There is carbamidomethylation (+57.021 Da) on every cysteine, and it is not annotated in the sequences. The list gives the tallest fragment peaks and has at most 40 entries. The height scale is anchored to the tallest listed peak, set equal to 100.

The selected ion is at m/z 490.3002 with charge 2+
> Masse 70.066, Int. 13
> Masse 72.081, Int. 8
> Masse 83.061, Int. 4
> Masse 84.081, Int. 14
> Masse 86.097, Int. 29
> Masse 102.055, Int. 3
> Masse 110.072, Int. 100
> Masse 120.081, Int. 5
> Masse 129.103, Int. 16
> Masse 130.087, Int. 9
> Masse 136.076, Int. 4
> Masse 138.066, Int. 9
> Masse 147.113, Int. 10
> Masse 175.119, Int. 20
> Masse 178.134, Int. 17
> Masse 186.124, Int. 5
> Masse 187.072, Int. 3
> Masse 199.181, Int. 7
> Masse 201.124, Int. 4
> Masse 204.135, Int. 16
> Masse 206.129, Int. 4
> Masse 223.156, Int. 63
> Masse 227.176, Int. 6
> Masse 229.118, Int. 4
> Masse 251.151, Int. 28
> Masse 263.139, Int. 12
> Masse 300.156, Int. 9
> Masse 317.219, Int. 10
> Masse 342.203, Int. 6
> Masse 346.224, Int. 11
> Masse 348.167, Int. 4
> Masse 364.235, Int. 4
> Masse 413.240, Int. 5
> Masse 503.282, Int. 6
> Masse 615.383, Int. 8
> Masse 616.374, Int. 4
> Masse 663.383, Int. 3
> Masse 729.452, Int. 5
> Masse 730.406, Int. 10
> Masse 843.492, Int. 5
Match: HILIGELGK
Reliability: 99%
Theoretical neutral mass: 978.5862 Da; Precursor error: -0.4 ppm; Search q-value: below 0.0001
Peak annotations: 84.081 (Imm-K-NH3), 86.097 (Imm-L/I), 102.055 (Imm-E), 110.072 (Imm-H), 129.103 (y1-H2O), 130.087 (y1-NH3), 147.113 (y1), 186.124 (y2-H2O), 187.072 (internal GE), 199.181 (internal IL-CO), 204.135 (y2), 223.156 (a2), 227.176 (internal IL), 251.151 (b2), 300.156 (internal IGE), 317.219 (y3), 346.224 (b3-H2O), 364.235 (b3), 413.240 (internal LIGE), 503.282 (y5), 663.383 (b6), 729.452 (y7)

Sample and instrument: Sample species: Staphylococcus aureus. Sample details: strain: SA191REV (sequence type 239); material: cells; medium: LB. Proteolysis was carried out with trypsin. MS instrument: Q Exactive HF.